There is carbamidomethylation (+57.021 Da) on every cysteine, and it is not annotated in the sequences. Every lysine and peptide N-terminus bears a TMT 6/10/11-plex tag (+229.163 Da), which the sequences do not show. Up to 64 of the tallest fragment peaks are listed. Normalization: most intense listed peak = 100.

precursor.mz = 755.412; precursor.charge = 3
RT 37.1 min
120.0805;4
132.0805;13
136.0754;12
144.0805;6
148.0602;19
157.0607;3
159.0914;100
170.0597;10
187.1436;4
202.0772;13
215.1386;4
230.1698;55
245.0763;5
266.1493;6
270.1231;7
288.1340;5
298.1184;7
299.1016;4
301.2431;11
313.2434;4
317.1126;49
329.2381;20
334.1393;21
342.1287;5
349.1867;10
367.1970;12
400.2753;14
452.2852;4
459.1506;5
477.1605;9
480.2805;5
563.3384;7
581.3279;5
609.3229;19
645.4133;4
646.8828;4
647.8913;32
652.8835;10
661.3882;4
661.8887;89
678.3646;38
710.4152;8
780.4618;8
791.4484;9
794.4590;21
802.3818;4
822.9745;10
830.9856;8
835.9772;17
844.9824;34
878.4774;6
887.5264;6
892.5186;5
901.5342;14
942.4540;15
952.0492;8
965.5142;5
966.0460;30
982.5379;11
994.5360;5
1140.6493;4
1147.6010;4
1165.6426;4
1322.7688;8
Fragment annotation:
| m/z | ion |
|---|---|
| 148.0602 | y1 +E |
| 334.1393 | y2 +W |
| 942.4540 | y8 |
| 329.2381 | b1 +V |
| 400.2753 | b2 +A |
| 563.3384 | b3 +Y |
| 678.3646 | b4 +D |
| 791.4484 | b5 +I |
| 878.4774 | b6 +S |
| 965.5142 | b7 +S |
| 1322.7688 | b8 +K |
| 661.8887 | b8²⁺ |
| 710.4152 | b9²⁺ +P |
| 794.4590 | b11²⁺ +PA |
| 844.9824 | b12²⁺ +T |
| 966.0460 | b14²⁺ +IE |
| 652.8835 | b8-H2O²⁺ |
| 835.9772 | b12-H2O²⁺ |
| 892.5186 | b13-H2O²⁺ |
| 301.2431 | a1 |
| 187.1436 | internal-TI-CO |
| 215.1386 | internal-TI |
| 266.1493 | internal-PPA |
| 367.1970 | internal-PPAT |
| 480.2805 | internal-PPATI |
| 609.3229 | internal-PPATIE |
| 645.4133 | internal-ISSK |
| 136.0754 | Imm-Y |
| 159.0914 | Imm-W |
| 230.1698 | whole tag |
Candidates:
1. VAYDISSKPPATIEWE	0.99
Calculated monoisotopic mass: 2263.2142 Da
Cleavages seen: 13 of 15
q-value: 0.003
Precursor neutral mass: 2263.214 Da
Residues whose order the peaks leave open: P10-A11, I13-E14

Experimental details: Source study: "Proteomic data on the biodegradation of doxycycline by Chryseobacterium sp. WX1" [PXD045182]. Organism: Chryseobacterium sp. P567. Experimental condition: strain: WX1; material: cells; time: 24 h; medium: doxycycline degradation medium. The digest was prepared with trypsin. Which instrument and fragmentation? Orbitrap Exploris 480 and HCD.